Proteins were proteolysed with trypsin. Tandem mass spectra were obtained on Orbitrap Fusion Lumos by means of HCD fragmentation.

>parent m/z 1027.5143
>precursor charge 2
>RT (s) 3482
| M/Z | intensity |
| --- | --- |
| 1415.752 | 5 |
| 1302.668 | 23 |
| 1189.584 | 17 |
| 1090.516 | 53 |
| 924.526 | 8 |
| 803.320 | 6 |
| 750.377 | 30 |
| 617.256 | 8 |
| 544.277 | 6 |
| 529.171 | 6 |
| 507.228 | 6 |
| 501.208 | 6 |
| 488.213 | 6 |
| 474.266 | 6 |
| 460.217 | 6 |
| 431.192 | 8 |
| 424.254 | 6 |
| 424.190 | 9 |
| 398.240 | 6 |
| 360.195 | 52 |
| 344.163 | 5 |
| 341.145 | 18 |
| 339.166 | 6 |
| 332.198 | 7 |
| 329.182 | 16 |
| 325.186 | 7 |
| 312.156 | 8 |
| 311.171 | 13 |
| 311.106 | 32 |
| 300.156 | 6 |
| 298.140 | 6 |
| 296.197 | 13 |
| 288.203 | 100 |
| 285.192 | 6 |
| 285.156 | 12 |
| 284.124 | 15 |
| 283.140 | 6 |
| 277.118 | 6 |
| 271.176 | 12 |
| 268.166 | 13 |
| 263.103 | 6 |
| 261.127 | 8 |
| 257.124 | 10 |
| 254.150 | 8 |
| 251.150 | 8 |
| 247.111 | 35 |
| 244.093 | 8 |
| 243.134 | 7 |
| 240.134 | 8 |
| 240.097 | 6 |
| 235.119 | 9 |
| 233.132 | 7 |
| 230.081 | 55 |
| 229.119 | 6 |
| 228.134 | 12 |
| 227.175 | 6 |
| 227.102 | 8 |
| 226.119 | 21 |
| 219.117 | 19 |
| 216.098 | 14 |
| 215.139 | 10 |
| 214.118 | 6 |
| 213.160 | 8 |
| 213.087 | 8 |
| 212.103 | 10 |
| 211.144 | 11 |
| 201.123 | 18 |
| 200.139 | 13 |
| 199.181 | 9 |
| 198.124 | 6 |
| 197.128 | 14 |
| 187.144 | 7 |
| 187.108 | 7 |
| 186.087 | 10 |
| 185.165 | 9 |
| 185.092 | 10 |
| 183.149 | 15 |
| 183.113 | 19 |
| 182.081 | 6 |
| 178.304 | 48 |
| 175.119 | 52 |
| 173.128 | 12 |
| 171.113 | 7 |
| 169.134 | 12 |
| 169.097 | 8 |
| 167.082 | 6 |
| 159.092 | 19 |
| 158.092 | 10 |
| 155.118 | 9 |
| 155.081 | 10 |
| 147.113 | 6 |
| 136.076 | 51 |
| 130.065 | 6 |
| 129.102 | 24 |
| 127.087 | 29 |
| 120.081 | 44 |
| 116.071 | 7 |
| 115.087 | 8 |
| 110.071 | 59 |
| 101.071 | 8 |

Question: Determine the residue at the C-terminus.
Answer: Arginine, symbol R.

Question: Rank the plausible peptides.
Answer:
- YM(+15.99)LTNIIVPQDFEADLR (prob. 99%)

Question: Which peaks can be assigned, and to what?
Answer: 175.119 [y1 +R], 288.203 [y2 +L], 474.266 [y4 +AD], 750.377 [y6 +FE], 1090.516 [y9 +PQD], 1189.584 [y10 +V], 1302.668 [y11 +I], 1415.752 [y12 +I], 311.106 [b2 +YM(+15.99)], 424.190 [b3 +L], 158.092 [y1-17], 271.176 [y2-17], 507.228 [b4-18], 300.156 [ADL internal], 311.171 [LTN-18 internal], 325.186 [VPQ internal], 329.182 [LTN internal], 341.145 [PQD internal], 488.213 [PQDF internal], 617.256 [PQDFE internal], 101.071 [immonium Q], 120.081 [immonium F], 136.076 [immonium Y]

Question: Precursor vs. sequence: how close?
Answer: Calc. m/z 1027.5168, error -2.4 ppm.

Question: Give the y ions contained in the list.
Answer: y1, y2, y4, y6, y9, y10, y11 and y12.